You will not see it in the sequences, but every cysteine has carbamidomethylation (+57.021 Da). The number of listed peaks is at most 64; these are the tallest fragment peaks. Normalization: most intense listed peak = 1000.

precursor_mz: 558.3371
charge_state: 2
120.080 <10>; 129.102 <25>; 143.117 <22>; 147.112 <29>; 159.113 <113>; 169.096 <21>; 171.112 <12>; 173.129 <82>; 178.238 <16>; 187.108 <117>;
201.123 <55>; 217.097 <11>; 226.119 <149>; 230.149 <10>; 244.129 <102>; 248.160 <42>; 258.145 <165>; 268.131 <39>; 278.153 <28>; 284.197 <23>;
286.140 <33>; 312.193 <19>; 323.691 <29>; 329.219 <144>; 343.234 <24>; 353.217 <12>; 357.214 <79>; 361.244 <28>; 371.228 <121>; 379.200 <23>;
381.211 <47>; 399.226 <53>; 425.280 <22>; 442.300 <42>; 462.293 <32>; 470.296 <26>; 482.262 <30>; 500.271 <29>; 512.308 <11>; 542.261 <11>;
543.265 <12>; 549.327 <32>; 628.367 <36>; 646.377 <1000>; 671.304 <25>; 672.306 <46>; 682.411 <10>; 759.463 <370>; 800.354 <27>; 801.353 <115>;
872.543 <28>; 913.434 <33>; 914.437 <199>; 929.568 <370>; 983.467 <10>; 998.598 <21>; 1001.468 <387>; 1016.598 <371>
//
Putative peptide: VSGLLPSTITK (99%)
Chemical formula: C50H90N12O16
Calculated mass: 1114.6598 Da
Precursor error: -0.1 ppm
Matched intensity: 75%
From protein: Nuclear pore complex protein Nup153 (LOC113506133, A0A7E5WVF1)
Protein positions: 33-43
Species: Trichoplusia ni
Neutral mass: 1114.660 Da
Residues the ladder does not order: none
Marked peaks:
y(1)	147.112
y(2)	248.160
y(3)	361.244
y(4)	462.293
y(5)	549.327
y(6)	646.377
y(6)++	323.691
y(7)	759.463
y(8)	872.543
y(9)	929.568
y(10)	1016.598
b(2)	187.108
b(3)	244.129
b(4)	357.214
b(5)	470.296
y(1)-H2O	129.102
y(2)-H2O	230.149
y(3)-H2O	343.234
y(6)-H2O	628.367
y(7)-H2O++	371.228
y(10)-H2O	998.598
b(2)-H2O	169.096
b(3)-H2O	226.119
a(2)	159.113
a(4)	329.219
a(5)	442.300
int. GL-CO	143.117
int. GL	171.112
int. SGL	258.145
int. PST-H2O	268.131
int. GLL	284.197
int. PST	286.140
int. LPST	399.226
int. PSTIT	500.271

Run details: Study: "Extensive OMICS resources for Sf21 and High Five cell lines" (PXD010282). The study covers Spodoptera frugiperda and Trichoplusia ni. Conditions of this sample: strain: High Five; material: cells; extract: tryptic peptides, high pH reversed-phase prefractionated; method: MaxQuant Andromeda peak list, HCD FTMS. Protein digestion was performed with trypsin. Peaks come from MaxQuant's processed lists, in which most multiply charged fragments are given as 1+.